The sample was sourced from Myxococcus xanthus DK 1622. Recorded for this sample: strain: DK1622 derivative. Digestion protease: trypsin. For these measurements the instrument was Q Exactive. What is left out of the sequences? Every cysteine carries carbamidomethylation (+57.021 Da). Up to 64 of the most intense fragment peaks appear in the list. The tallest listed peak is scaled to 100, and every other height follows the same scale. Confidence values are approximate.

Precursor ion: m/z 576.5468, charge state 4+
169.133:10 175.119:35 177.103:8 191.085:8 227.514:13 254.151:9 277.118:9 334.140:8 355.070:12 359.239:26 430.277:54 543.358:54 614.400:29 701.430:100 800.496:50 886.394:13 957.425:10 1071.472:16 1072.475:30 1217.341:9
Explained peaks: y1 = 175.119 | a2 = 191.085 | internal FE = 277.118 | internal GFE = 334.140 | y3 = 359.239 | y4 = 430.277 | y5 = 543.358 | y6 = 614.400 | y7 = 701.430 | y8 = 800.496 | b9 = 886.394 | b10 = 957.425 | b12 = 1071.472
Matches: {"SMTGHMLGAAGGFEGVVSALALAR": 0.90}
Modifications: none | Elemental formula: C99H163N29O30S2 | Calculated monoisotopic mass: 2302.1562 Da | Bond coverage: 10 of 23 | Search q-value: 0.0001 | From protein: 3-oxoacyl-[acyl-carrier-protein] synthase 2 (fabF, Q1D343) | Residues: 342-365 | Observed mass: 2302.158 Da | Order taken from the database: S1-A9, F13-V16, L22-A23